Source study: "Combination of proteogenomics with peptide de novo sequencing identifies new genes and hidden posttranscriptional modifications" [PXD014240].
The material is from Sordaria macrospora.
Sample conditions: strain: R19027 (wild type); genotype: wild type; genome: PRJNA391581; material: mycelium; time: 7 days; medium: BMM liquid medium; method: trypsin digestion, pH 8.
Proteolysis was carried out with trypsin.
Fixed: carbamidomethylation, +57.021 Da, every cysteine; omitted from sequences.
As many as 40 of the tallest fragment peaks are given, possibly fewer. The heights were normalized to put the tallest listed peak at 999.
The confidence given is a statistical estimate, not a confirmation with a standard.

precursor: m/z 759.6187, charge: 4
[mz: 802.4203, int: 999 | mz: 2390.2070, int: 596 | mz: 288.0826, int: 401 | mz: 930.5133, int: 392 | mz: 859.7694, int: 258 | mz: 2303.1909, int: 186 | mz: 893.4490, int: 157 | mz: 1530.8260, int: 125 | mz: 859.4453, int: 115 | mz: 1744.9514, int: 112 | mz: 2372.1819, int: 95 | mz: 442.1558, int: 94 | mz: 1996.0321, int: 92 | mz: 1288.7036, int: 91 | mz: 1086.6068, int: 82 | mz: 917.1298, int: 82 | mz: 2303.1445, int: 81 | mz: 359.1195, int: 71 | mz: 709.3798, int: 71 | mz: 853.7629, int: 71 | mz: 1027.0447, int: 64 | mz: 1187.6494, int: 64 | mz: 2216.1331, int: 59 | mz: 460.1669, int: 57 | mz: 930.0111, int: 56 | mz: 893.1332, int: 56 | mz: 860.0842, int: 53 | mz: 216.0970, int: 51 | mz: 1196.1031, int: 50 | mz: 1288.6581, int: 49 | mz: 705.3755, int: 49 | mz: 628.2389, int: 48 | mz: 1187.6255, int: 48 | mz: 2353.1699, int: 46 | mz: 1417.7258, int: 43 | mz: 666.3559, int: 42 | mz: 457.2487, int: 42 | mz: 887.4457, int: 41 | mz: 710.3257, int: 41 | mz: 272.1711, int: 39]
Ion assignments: 272.1711 = y2 | 457.2487 = y4 | 705.3755 = y6 | 802.4203 = y7 | 930.5133 = y8 | 1086.6068 = y10 | 1187.6494 = y11 | 1288.7036 = y12 | 1417.7258 = y13 | 709.3798 = y13²⁺ | 1530.8260 = y14 | 1744.9514 = y16 | 930.0111 = y17²⁺ | 1996.0321 = y18 | 1027.0447 = y19²⁺ | 2216.1331 = y20 | 2303.1909 = y21 | 2390.2070 = y22 | 1288.6581 = y23²⁺ | 859.4453 = y23³⁺ | 893.1332 = y24³⁺ | 288.0826 = b3 | 359.1195 = b4 | 460.1669 = b5 | 2372.1819 = y22-H2O | 442.1558 = b5-H2O | 628.2389 = b6-H2O | 216.0970 = int. NT
Best match: DGDATWSSYGHNTLLETTGVKPFTGQPR
Confidence: very strong
Chemical formula: C133H199N37O45
Share of listed intensity explained: 81%
Backbone bonds with an ion: 20 of 27
Precursor neutral mass: 3034.446 Da